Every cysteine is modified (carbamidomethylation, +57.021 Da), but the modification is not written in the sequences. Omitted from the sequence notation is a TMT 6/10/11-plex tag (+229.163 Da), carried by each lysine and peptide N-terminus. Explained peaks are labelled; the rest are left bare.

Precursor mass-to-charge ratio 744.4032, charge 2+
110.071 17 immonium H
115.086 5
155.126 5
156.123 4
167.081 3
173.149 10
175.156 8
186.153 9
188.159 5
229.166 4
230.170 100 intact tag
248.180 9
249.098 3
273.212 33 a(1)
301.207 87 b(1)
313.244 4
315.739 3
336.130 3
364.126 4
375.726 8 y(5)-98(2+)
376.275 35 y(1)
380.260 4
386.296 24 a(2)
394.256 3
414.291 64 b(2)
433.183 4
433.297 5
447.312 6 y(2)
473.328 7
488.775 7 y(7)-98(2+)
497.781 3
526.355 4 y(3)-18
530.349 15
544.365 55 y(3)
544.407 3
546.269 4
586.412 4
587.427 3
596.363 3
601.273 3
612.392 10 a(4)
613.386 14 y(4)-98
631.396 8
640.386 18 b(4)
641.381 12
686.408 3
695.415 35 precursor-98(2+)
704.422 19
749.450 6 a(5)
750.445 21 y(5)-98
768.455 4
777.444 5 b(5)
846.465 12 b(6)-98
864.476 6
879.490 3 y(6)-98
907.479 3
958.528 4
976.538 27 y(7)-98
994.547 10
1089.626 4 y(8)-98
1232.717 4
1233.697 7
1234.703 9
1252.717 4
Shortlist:
1. ALPEHS[+79.9663]PAK 99%
Mods: phosphorylation on S6; Calculated mass: 1486.7951 Da; From protein: MAPK-interacting and spindle-stabilizing protein-like (MAPK1IP1L, Q8NDC0); Position in protein: 10-18; Protein's organism: Homo sapiens; Cleavage: one end was not made by the enzyme; Order taken from the database: P3-E4

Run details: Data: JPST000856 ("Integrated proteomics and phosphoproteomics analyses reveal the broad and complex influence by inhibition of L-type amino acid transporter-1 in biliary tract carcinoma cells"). The specimen is from Homo sapiens. The sample: strain: HuCCT1; material: biliary tract cancer cells; extract: IMAC phosphopeptide enrichment. Cleavage enzyme: trypsin. Acquisition was done on Q Exactive.